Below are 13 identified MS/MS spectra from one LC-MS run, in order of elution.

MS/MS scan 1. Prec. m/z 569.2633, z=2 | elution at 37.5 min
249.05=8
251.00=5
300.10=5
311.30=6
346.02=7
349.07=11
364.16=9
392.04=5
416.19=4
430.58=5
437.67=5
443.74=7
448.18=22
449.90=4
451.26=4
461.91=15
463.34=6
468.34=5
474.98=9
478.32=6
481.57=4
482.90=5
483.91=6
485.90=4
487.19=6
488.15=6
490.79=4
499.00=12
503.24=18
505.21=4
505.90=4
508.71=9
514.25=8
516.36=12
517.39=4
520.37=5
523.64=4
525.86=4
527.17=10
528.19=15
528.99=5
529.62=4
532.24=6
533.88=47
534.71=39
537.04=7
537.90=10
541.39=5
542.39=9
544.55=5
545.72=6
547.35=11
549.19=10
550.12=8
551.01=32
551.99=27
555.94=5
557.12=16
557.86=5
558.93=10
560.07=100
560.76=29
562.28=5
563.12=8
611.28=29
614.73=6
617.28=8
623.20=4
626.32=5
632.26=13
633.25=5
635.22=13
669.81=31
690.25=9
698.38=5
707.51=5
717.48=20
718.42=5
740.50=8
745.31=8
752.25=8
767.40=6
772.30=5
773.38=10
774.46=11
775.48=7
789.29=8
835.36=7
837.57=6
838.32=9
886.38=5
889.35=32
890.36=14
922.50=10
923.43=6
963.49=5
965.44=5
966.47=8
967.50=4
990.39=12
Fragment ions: y3 349.07, y4 448.18, y5 611.28, y6 774.46, y7 889.35, y8 990.39, b2 249.05, b3 364.16, b4 527.17, b5 690.25, b6 789.29, b8 963.49, b3-H2O 346.02, parent-H2O++ 560.07, y6 iso1 775.48, y7 iso1 890.36
Rank 1: FTDYYVSSR
P(correct): 0.99
Molecular formula: C52H72N12O17
Mass error: -1.6 ppm
Intensity explained: 28%
Precursor neutral mass: 1136.512 Da

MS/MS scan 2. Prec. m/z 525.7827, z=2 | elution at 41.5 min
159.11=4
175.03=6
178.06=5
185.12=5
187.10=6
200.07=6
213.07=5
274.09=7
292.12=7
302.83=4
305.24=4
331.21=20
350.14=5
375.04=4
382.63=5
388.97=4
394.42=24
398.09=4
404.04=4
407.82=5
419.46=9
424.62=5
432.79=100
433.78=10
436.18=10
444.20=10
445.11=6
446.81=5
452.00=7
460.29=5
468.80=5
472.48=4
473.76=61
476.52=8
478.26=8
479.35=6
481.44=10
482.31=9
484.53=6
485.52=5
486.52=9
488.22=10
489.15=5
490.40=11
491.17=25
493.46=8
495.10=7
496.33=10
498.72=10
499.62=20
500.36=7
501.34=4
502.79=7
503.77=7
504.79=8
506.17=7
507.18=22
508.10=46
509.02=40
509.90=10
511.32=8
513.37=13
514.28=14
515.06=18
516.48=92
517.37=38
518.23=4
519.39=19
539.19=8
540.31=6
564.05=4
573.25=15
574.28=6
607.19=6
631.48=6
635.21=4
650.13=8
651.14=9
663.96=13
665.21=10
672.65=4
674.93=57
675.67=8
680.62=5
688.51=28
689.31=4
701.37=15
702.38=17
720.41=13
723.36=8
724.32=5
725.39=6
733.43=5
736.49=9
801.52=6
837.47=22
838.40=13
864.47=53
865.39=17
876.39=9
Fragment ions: y1 175.03, y3 331.21, y4 444.20, y5 573.25, y6 701.37, y7 864.47, y7++ 432.79, b2 187.10, b3 350.14, b4 478.26, b5 607.19, b6 720.41, b8 876.39, b4-H2O 460.29, b6-H2O 702.38, a2 159.11, parent-H2O++ 516.48, y5 iso1 574.28, y7 iso1 865.39
Rank 1: SVYQELGVR
P(correct): 0.99
Molecular formula: C46H75N13O15
Mass error: +0.3 ppm
Intensity explained: 31%
Precursor neutral mass: 1049.551 Da

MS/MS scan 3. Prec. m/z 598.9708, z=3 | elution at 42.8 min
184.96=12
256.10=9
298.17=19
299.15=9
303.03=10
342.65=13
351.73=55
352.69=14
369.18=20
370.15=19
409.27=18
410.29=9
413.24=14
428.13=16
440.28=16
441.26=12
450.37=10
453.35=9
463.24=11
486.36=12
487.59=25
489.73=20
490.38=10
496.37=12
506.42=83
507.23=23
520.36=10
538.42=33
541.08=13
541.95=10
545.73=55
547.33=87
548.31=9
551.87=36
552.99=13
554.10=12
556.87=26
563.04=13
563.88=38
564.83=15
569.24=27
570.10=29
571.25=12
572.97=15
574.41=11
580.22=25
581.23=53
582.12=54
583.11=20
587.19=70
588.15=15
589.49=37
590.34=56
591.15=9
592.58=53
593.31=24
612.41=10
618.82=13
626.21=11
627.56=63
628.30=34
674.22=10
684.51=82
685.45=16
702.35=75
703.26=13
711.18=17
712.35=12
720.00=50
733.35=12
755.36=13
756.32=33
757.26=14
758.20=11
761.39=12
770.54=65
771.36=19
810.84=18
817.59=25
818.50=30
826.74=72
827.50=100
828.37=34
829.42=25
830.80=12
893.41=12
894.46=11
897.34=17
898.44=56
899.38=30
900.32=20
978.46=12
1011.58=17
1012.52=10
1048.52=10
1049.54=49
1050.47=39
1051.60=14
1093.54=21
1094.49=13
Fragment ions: y6 702.35, y6++ 351.73, y10++ 556.87, y11++ 592.58, y12++ 627.56, y13++ 684.51, y14++ 720.00, y15++ 770.54, y16++ 826.74, y16+++ 551.87, b3 256.10, b5 428.13, b7 612.41, b11 978.46, b11++ 489.73, b12 1093.54, b12++ 547.33, b17++ 810.84, parent-H2O+++ 593.31, y6 iso1 703.26, b12 iso1 1094.49
Rank 1: AALTALAAHASDPTEAER
P(correct): 0.99
Molecular formula: C75H123N23O28
Mass error: -0.1 ppm
Intensity explained: 32%
Precursor neutral mass: 1793.891 Da

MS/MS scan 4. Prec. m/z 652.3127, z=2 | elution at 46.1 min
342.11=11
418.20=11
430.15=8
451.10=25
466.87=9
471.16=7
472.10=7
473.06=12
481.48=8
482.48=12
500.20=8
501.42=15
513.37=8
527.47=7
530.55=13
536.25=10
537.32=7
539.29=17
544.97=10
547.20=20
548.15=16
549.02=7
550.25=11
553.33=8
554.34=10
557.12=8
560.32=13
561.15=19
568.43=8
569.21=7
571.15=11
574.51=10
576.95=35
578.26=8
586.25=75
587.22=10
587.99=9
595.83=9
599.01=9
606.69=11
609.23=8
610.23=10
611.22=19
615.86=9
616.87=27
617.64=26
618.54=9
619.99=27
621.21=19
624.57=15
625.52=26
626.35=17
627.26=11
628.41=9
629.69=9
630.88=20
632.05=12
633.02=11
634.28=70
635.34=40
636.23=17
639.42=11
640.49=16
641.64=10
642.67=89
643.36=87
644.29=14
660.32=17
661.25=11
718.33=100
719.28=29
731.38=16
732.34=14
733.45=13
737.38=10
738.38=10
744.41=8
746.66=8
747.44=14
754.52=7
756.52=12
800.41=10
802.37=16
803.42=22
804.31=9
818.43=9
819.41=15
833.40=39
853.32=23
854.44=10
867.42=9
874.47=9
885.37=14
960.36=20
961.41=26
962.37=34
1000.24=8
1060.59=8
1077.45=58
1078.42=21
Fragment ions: y3 451.10, y4 550.25, y6 718.33, y7 833.40, y8 962.37, y9 1077.45, b3 342.11, b4 471.16, b5 586.25, b7 754.52, b8 853.32, parent-H2O++ 643.36, b5 iso1 587.22, y6 iso1 719.28, b8 iso1 854.44, y9 iso1 1078.42
Rank 1: LLDEDPAVM(+15.99)ER
P(correct): 0.99
Molecular formula: C54H90N14O21S
Mass error: -1.3 ppm
Intensity explained: 31%
Precursor neutral mass: 1302.611 Da

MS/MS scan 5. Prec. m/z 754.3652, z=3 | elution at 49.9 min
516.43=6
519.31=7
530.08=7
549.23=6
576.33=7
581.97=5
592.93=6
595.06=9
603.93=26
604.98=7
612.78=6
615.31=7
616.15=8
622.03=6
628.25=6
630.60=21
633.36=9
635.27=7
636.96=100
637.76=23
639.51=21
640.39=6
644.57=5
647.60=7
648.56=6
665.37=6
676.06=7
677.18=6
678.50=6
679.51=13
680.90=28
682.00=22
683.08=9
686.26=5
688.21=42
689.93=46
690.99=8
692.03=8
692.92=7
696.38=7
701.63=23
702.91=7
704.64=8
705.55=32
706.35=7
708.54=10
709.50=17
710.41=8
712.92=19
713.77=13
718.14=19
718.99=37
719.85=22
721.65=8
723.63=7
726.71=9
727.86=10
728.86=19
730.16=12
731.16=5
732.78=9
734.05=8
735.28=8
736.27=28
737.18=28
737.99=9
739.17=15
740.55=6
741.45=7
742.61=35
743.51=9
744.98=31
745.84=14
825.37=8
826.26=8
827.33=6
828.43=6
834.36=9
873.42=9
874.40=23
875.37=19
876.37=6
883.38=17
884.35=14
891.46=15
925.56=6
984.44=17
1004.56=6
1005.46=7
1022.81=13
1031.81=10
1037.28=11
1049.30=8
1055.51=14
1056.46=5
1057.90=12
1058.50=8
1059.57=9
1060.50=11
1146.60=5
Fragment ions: y5 576.33, y6 739.17, y7 826.26, y8 883.38, y9 984.44, y10 1055.51, y19++ 1031.81, y19+++ 688.21, b11 1059.57, b12++ 603.93, b13++ 639.51, b14++ 689.93, y10 iso1 1056.46
Rank 1: AGAPSPVDHNLFATGSYDQSVK
P(correct): 0.90
Molecular formula: C99H149N27O34
Mass error: -1.0 ppm
Intensity explained: 18%
Precursor neutral mass: 2260.074 Da

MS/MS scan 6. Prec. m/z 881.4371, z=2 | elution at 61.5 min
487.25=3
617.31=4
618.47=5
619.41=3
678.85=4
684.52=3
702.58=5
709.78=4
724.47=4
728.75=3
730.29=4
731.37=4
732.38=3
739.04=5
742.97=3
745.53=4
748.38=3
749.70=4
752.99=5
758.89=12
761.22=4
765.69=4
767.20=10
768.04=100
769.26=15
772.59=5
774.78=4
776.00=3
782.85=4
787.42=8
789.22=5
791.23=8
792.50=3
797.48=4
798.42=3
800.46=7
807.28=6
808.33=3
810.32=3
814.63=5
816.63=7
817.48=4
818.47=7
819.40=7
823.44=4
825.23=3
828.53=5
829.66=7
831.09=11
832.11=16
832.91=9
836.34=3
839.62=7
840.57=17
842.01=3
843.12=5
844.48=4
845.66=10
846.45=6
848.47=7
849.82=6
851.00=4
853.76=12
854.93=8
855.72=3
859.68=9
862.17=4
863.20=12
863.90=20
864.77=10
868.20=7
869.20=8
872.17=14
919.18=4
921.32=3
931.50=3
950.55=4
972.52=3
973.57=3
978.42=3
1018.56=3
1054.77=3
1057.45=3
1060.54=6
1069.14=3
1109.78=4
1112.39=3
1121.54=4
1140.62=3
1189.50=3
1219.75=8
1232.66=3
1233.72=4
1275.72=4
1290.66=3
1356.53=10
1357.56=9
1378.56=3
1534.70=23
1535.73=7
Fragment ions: y4 487.25, y6 745.53, y9 1060.54, y10 1189.50, y11 1290.66, y13 1534.70, y13++ 768.04, y14++ 832.11, b11 1275.72, y7-H2O 840.57, y13-H2O++ 758.89, y13 iso1 1535.73
Rank 1: VQPFTESDLEELQAR
P(correct): 0.99
Molecular formula: C76H120N20O28
Mass error: +0.9 ppm
Intensity explained: 29%
Precursor neutral mass: 1760.860 Da

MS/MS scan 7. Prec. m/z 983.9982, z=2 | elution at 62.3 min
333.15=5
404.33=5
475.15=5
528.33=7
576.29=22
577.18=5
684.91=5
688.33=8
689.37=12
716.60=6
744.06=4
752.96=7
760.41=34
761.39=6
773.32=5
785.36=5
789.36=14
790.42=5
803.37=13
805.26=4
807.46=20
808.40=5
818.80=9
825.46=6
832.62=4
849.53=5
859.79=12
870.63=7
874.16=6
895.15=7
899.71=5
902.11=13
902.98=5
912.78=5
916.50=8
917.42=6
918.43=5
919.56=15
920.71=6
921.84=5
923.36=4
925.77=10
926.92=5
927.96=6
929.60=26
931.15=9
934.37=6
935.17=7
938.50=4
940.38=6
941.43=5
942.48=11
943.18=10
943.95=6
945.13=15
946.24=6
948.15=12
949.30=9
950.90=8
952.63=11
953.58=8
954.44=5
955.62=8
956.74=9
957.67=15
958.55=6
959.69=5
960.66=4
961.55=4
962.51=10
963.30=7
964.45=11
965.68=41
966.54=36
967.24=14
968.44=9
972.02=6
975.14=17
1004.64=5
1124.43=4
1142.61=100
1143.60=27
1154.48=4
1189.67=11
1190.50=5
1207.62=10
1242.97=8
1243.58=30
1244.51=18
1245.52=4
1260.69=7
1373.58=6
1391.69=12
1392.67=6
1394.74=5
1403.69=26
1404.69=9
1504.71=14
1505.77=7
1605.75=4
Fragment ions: y3 333.15, y4 404.33, y5 475.15, y6 576.29, y7 689.37, y8 760.41, y10 916.50, y12 1142.61, y13 1243.58, y14 1403.69, y15 1504.71, y15++ 752.96, y16 1605.75, y16++ 803.37, b7 825.46, b11 1207.62, b13 1391.69, b7-H2O 807.46, b13-H2O 1373.58, parent-H2O++ 975.14, y6 iso1 577.18, y8 iso1 761.39, b7-H2O iso1 808.40, y10 iso1 917.42, y12 iso1 1143.60, y13 iso1 1244.51, b13 iso1 1392.67, y14 iso1 1404.69, y15 iso1 1505.77
Rank 1: FTLTTC(+57.02)TPEGVAITAAGTR
P(correct): 0.99
Molecular formula: C84H139N23O29S
Mass error: -0.6 ppm
Intensity explained: 43%
Precursor neutral mass: 1965.982 Da

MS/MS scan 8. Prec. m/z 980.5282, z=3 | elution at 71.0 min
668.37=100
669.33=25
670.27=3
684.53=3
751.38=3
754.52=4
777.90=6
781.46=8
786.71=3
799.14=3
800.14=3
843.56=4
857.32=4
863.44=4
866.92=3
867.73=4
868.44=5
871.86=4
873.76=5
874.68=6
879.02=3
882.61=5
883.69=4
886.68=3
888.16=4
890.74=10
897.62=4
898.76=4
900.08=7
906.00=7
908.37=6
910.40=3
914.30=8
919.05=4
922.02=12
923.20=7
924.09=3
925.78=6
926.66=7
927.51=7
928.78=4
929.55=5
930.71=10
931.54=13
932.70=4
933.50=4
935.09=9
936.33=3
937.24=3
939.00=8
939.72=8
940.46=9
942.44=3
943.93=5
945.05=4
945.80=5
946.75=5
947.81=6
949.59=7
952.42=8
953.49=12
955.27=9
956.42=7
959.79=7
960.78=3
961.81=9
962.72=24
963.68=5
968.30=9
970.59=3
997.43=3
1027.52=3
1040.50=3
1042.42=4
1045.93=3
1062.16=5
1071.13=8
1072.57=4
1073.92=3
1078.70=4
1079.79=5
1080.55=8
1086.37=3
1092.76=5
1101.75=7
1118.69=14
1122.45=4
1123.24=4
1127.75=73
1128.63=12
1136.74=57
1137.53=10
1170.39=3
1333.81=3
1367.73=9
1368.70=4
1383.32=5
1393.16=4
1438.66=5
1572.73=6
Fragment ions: y6 668.37, y7 781.46, y8 868.44, y13 1367.73, y14 1438.66, b16 1572.73, b23++ 1136.74, b19-H2O++ 940.46, b23-H2O++ 1127.75, y6 iso1 669.33, y13 iso1 1368.70
Rank 1: VFSGGKPVDLTAESIAPEVSSSIPPSLVR
P(correct): 0.90
Molecular formula: C131H215N33O43
Mass error: -0.8 ppm
Intensity explained: 37%
Precursor neutral mass: 2938.563 Da

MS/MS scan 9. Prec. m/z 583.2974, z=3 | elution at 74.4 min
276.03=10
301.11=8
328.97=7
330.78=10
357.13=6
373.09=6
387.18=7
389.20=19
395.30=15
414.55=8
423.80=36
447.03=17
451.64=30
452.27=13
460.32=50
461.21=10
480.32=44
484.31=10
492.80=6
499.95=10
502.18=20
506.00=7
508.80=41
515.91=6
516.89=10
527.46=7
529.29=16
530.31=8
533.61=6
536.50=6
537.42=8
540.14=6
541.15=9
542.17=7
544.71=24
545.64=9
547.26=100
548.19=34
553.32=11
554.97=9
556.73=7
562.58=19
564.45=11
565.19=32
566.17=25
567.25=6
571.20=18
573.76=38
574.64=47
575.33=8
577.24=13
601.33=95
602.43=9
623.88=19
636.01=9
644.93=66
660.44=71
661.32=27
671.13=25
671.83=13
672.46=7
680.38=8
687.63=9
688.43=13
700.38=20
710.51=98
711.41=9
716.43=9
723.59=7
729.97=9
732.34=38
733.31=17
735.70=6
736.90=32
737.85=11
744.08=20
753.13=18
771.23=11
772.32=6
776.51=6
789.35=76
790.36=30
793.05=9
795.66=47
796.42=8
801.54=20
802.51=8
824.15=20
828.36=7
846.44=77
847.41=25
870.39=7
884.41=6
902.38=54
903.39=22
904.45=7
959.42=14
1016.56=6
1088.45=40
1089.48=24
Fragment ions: y2 276.03, y3 389.20, y4 460.32, y5 547.26, y6 660.44, y6++ 330.78, y8 846.44, y8++ 423.80, y10 1016.56, y10++ 508.80, y11++ 574.64, y12++ 623.88, y13++ 688.43, y14++ 753.13, b4 373.09, b5 502.18, b7 732.34, b9 902.38, b9++ 451.64, b10 959.42, b11 1088.45, b11++ 544.71, b13++ 644.93, b15++ 736.90, b16++ 801.54, y5-H2O 529.29, b9-H2O 884.41, b8++ or y7++ 395.30, y9++ or b10++ 480.32, b12++ or b6 601.33, b8 or y7 789.35, y4 iso1 461.21, y5 iso1 548.19, y6 iso1 661.32, b7 iso1 733.31, y8 iso1 847.41, b9 iso1 903.39, b11 iso1 1089.48
Rank 1: SGVEEVMGLGELSALEK
P(correct): 0.99
Molecular formula: C74H126N18O28S
Mass error: -0.3 ppm
Intensity explained: 61%
Precursor neutral mass: 1746.870 Da

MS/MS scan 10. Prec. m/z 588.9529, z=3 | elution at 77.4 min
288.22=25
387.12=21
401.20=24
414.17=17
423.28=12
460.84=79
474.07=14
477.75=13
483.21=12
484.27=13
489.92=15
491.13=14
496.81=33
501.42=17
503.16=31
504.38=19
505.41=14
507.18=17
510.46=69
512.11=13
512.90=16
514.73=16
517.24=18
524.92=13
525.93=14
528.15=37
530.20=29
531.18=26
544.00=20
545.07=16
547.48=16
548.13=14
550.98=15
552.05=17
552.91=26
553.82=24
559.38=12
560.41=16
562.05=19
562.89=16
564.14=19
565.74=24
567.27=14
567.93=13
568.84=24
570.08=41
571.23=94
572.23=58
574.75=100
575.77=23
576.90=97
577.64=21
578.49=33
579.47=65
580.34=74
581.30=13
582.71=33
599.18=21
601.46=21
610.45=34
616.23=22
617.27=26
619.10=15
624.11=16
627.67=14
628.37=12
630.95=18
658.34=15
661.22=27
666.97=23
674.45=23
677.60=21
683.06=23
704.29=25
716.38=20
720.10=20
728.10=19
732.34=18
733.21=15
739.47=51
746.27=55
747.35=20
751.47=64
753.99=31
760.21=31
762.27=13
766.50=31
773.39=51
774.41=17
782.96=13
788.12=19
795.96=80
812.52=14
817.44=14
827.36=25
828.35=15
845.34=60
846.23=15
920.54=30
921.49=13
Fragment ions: y2 288.22, y3 401.20, y4 530.20, y5 658.34, y6 773.39, y7 920.54, y7++ 460.84, y8++ 510.46, y9++ 574.75, y10++ 610.45, y12++ 753.99, b5 617.27, b6 746.27, b7 845.34, b7++ 423.28, b8++ 496.81, b11++ 683.06, b12++ 739.47, b13++ 795.96, b6 iso1 747.35, y6 iso1 774.41, b7 iso1 846.23, y7 iso1 921.49
Rank 1: EEWTAEVFDQELLR
P(correct): 0.99
Molecular formula: C79H117N19O27
Mass error: +0.1 ppm
Intensity explained: 33%
Precursor neutral mass: 1763.837 Da

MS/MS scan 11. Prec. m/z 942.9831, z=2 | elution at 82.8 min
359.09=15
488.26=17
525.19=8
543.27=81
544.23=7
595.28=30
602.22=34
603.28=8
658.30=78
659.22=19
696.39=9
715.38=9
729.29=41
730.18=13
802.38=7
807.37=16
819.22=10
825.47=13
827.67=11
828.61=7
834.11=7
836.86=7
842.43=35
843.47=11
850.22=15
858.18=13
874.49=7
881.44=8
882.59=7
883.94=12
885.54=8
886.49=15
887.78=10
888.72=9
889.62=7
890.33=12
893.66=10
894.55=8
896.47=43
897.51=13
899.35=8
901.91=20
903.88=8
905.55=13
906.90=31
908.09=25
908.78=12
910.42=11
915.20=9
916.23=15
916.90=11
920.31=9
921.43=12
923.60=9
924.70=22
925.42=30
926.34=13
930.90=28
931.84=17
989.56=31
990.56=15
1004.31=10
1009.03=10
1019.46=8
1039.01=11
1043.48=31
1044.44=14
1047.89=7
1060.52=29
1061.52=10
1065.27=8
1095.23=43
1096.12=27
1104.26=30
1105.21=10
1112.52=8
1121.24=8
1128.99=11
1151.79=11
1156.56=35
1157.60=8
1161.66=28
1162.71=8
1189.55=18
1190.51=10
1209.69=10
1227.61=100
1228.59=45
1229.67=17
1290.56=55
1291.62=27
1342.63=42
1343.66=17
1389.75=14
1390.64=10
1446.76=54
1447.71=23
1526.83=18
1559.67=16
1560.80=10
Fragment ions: y3 359.09, y5 543.27, y6 658.30, y7 729.29, y8 842.43, y9 989.56, y10 1060.52, y11 1189.55, y12 1290.56, y13 1389.75, y14 1446.76, y15 1559.67, y16++ 836.86, y17++ 885.54, b6 595.28, b7 696.39, b8 825.47, b9 896.47, b10 1043.48, b11 1156.56, b12 1227.61, b13 1342.63, b15 1526.83, y5-H2O 525.19, b8-H2O 807.37, b12-H2O 1209.69, y5 iso1 544.23, y6 iso1 659.22, y7 iso1 730.18, y8 iso1 843.47, b9 iso1 897.51, y9 iso1 990.56, b10 iso1 1044.44, y10 iso1 1061.52, b11 iso1 1157.60, y11 iso1 1190.51, b12 iso1 1228.59, y12 iso1 1291.62, b13 iso1 1343.66, y13 iso1 1390.64, y14 iso1 1447.71, y15 iso1 1560.80
Rank 1: DPILGVTEAFLADPSPDK
P(correct): 0.99
Molecular formula: C85H133N19O29
Mass error: -0.0 ppm
Intensity explained: 58%
Precursor neutral mass: 1883.952 Da

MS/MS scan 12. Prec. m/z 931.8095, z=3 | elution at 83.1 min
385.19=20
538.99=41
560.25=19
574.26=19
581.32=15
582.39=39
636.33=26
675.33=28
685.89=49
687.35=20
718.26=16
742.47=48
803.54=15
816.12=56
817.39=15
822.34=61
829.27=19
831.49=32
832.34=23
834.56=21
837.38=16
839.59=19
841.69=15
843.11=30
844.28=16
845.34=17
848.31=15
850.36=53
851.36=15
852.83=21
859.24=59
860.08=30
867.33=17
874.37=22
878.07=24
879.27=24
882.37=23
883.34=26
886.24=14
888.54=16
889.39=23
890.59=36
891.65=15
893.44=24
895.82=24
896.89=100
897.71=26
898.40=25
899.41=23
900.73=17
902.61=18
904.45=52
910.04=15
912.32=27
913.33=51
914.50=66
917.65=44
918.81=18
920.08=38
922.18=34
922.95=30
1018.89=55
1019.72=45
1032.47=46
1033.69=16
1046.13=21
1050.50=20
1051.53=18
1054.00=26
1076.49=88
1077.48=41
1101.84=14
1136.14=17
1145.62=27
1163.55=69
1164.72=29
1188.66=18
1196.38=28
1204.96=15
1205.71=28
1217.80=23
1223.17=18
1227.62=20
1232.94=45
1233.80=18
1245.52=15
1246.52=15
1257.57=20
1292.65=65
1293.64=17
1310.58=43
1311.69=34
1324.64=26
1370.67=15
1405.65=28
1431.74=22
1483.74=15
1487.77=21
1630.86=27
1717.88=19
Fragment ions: y5 574.26, y6 687.35, y7 850.36, y9 1076.49, y9++ 538.99, y10 1163.55, y10++ 582.39, y11 1310.58, y16++ 913.33, y22++ 1204.96, b4 385.19, b6 581.32, b9 912.32, b13 1257.57, b14 1370.67, b14++ 685.89, b15 1483.74, b15++ 742.47, b16 1630.86, b16++ 816.12, b17 1717.88, b17++ 859.24, b20++ 1054.00, b23++ 1217.80, y12-H2O 1405.65, y7 iso1 851.36, y9 iso1 1077.48, y10 iso1 1164.72, y11 iso1 1311.69
Rank 1: LSALPVDSEGSSNLLFSPEYIDVNVK
P(correct): 0.90
Molecular formula: C125H197N29O43
Mass error: -1.9 ppm
Intensity explained: 35%
Precursor neutral mass: 2792.407 Da

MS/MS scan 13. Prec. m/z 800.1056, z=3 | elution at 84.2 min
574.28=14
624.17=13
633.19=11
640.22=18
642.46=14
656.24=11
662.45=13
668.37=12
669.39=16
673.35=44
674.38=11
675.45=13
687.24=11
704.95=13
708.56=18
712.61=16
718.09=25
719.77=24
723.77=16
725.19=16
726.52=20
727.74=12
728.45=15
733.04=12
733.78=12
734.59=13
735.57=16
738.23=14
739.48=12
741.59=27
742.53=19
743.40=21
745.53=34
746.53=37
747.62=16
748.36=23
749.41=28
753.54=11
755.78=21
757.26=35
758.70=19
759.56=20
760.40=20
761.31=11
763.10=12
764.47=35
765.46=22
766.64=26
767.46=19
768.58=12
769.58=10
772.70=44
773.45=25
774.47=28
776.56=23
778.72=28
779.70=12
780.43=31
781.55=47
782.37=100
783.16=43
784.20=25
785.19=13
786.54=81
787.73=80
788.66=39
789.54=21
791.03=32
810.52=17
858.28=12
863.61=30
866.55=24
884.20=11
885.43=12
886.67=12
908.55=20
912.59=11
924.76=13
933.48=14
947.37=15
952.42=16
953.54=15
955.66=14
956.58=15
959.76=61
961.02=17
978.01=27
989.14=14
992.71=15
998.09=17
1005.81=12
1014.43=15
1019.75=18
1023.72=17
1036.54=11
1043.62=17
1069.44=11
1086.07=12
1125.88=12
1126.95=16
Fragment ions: y5 574.28, y6 673.35, y7 786.54, y8 885.43, y9 1014.43, y15++ 866.55, y16++ 959.76, y17++ 1023.72, b7 780.43, b8 908.55, b13++ 757.26, b15++ 863.61, y6 iso1 674.38
Rank 1: VGPVQWLKPYTDEVLVELGQK
P(correct): 0.99
Molecular formula: C112H176N26O32
Mass error: +0.2 ppm
Intensity explained: 18%
Precursor neutral mass: 2397.295 Da

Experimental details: Digestion was done with trypsin. Note that fragmentation was by CID. Fragment masses are of low resolution, good to about 0.5 m/z.